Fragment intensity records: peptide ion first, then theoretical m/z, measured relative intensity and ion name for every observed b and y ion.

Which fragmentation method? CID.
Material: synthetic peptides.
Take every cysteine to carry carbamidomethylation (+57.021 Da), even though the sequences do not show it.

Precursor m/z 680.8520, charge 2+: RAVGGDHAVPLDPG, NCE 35
288.119 4.00 y3
327.214 3.00 b3
382.694 3.00 b8²⁺
432.228 6.00 b9²⁺
480.754 1.00 b10²⁺
498.256 35.01 y5
537.296 3.00 b11²⁺
556.284 3.00 b6
594.810 100.00 b12²⁺
597.324 2.00 y6
643.336 5.00 b13²⁺
764.380 4.00 b8
863.448 73.00 b9
1073.585 2.00 b11
1188.612 13.00 b12

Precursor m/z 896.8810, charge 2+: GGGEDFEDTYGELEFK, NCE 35
294.181 20.00 y2
301.114 4.00 b4
416.141 12.00 b5
423.224 18.01 y3
536.308 54.00 y4
563.210 20.00 b6
615.780 2.00 y10²⁺
665.350 18.99 y5
689.314 2.00 y11²⁺
692.252 27.00 b7
722.372 100.00 y6
807.279 24.00 b8
811.349 5.00 y13²⁺
839.860 17.00 y14²⁺
868.370 5.00 y15²⁺
885.435 54.98 y7
908.327 14.00 b9
986.483 43.99 y8
1071.390 41.99 b10
1101.510 93.99 y9
1128.412 13.00 b11
1230.552 72.02 y10
1257.454 30.00 b12
1370.538 23.00 b13
1377.621 42.99 y11
1492.648 27.00 y12
1499.581 23.00 b14
1646.649 16.00 b15

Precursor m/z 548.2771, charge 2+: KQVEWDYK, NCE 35
257.161 2.00 b2
310.176 79.98 y2
356.229 2.00 b3
425.203 4.00 y3
475.224 6.00 b7²⁺
484.230 3.00 y7²⁺
485.272 4.00 b4
611.282 8.00 y4
671.351 2.00 b5
740.325 7.00 y5
786.378 100.00 b6
839.393 18.99 y6
949.441 10.00 b7
967.452 26.00 y7

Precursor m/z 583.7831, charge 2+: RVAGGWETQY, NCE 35
182.081 8.00 y1
256.177 5.00 b2
310.140 10.00 y2
314.172 1.00 b6²⁺
327.214 7.00 b3
378.693 5.00 b7²⁺
384.235 3.00 b4
411.187 18.01 y3
429.217 35.01 b8²⁺
441.257 7.00 b5
493.246 100.00 b9²⁺
540.230 7.00 y4
627.336 23.00 b6
726.309 2.00 y5
756.379 54.98 b7
783.331 1.00 y6
840.352 5.00 y7
857.426 29.00 b8
911.389 4.00 y8
985.485 32.01 b9

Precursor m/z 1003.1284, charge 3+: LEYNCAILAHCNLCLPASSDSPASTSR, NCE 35
450.231 2.00 y4
497.725 1.00 y10²⁺
521.268 2.00 y5
581.770 22.00 y12²⁺
618.321 7.00 y6
638.312 5.00 y13²⁺
673.305 3.00 b11²⁺
680.271 1.00 b5
705.353 12.00 y7
718.328 1.00 y14²⁺
730.326 5.00 b12²⁺
751.308 6.00 b6
774.870 7.00 y15²⁺
786.869 6.00 b13²⁺
820.380 9.00 y8
831.891 17.00 y16²⁺
864.392 6.00 b7
866.884 21.00 b14²⁺
907.412 14.00 y9
911.907 8.00 y17²⁺
923.426 47.00 b15²⁺
971.952 9.00 b16²⁺
977.476 8.00 b8
980.436 10.00 y18²⁺
994.444 17.00 y10
1015.955 8.00 y19²⁺
1048.513 2.00 b9
1050.987 7.00 b18²⁺
1065.481 7.00 y11
1072.497 22.00 y20²⁺
1094.503 3.00 b19²⁺
1129.039 4.00 y21²⁺
1152.016 4.00 b20²⁺
1162.533 100.00 y12
1164.557 5.00 y22²⁺
1185.572 5.00 b10
1195.532 10.00 b21²⁺
1244.059 2.00 b22²⁺
1244.573 6.00 y23²⁺
1275.618 13.00 y13
1279.577 6.00 b23²⁺
1301.594 5.00 y24²⁺
1323.093 3.00 b24²⁺
1345.603 3.00 b11
1373.617 7.00 b25²⁺
1383.126 6.00 y25²⁺
1417.133 4.00 b26²⁺
1435.648 6.00 y14
1447.647 2.00 y26²⁺
1459.646 1.00 b12
1572.730 2.00 b13
1732.760 2.00 b14
1845.844 14.00 b15

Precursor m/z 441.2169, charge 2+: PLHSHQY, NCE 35
182.081 9.00 y1
211.144 18.01 b2
267.619 1.00 y4²⁺
286.651 2.00 b5²⁺
310.140 18.99 y2
336.148 60.99 y5²⁺
348.203 18.01 b3
350.680 100.00 b6²⁺
392.690 10.00 y6²⁺
435.235 18.99 b4
447.199 5.00 y3
534.231 26.00 y4
572.294 35.01 b5
671.290 64.01 y5
700.353 8.00 b6
784.374 5.00 y6

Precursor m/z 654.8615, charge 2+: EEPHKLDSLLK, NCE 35
460.313 16.66 y4
477.293 5.00 y8²⁺
525.819 100.00 y9²⁺
575.340 5.00 y5
581.809 11.66 b10²⁺
590.340 8.33 y10²⁺
621.299 1.67 b5
688.424 11.66 y6
816.519 11.66 y7
849.410 8.33 b7
953.578 3.33 y8
1050.631 8.33 y9
1162.610 5.00 b10

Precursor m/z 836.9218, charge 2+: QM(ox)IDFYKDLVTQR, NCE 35
404.225 18.18 y3
504.212 9.09 b4
585.319 45.46 y9²⁺
616.378 72.71 y5
651.281 18.18 b5
699.375 9.09 y11²⁺
731.405 54.54 y6
749.866 18.18 b12²⁺
772.893 54.54 y12²⁺
814.344 100.00 b6
859.500 27.27 y7
1022.563 27.27 y8
1169.631 36.35 y9
1170.550 9.09 b9
1284.658 18.18 y10
1397.742 9.09 y11

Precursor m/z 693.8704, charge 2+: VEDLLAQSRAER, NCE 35
229.118 2.00 b2
344.145 13.00 b3
375.199 5.00 y3
409.217 2.00 y7²⁺
457.229 4.00 b4
465.759 4.00 y8²⁺
522.301 100.00 y9²⁺
531.300 6.00 y4
542.293 3.00 b10²⁺
570.313 4.00 b5
579.815 48.00 y10²⁺
618.332 4.00 y5
641.350 3.00 b6
644.336 2.00 y11²⁺
746.390 10.00 y6
817.427 5.00 y7
856.441 2.00 b8
930.512 2.00 y8
1012.542 4.00 b9
1083.579 2.00 b10
1212.622 23.00 b11

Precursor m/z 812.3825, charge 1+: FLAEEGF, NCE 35
261.160 8.00 b2
332.197 11.00 b3
352.150 10.00 y3
461.239 42.99 b4
481.193 14.00 y4
552.230 40.99 y5
590.282 100.00 b5
647.304 66.02 b6
665.314 9.00 y6

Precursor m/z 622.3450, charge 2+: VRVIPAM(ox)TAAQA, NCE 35
218.114 4.00 y2
289.151 4.00 y3
355.245 9.00 b3
360.188 1.00 y4
442.755 2.00 b8²⁺
461.235 4.00 y5
468.329 26.00 b4
478.273 29.00 b9²⁺
513.792 50.98 b10²⁺
565.382 4.00 b5
572.811 3.00 y11²⁺
577.821 100.00 b11²⁺
608.271 4.00 y6
636.419 4.00 b6
776.361 21.00 y8
783.455 9.00 b7
884.502 7.00 b8
889.445 10.00 y9
955.539 24.00 b9
1026.576 31.01 b10

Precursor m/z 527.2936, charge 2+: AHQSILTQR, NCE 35
175.119 2.00 y1
209.103 47.00 b2
303.178 3.00 y2
337.162 24.00 b3
404.225 14.00 y3
424.194 5.00 b4
491.775 25.00 y8²⁺
517.309 30.00 y4
537.278 6.00 b5
630.393 9.00 y5
650.362 10.00 b6
717.425 54.00 y6
751.410 3.00 b7
845.484 100.00 y7
879.468 3.00 b8

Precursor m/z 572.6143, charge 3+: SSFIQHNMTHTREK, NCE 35
175.071 4.00 b2
276.155 3.00 y2
322.140 13.00 b3
335.685 6.00 y5²⁺
386.209 4.00 y6²⁺
407.696 18.99 b7²⁺
432.257 3.00 y3
435.224 14.00 b4
451.729 5.00 y7²⁺
473.216 6.00 b8²⁺
508.751 27.00 y8²⁺
523.740 15.00 b9²⁺
533.304 13.00 y4
563.282 100.00 b5
577.280 4.00 y9²⁺
592.269 4.00 b10²⁺
641.309 49.00 y10²⁺
642.793 11.00 b11²⁺
670.363 9.00 y5
697.852 89.01 y11²⁺
700.341 7.00 b6
720.844 4.00 b12²⁺
771.411 56.01 y6
785.365 29.00 b13²⁺
814.384 8.00 b7
902.451 4.00 y7
945.425 2.00 b8
1016.494 4.00 y8
1046.472 3.00 b9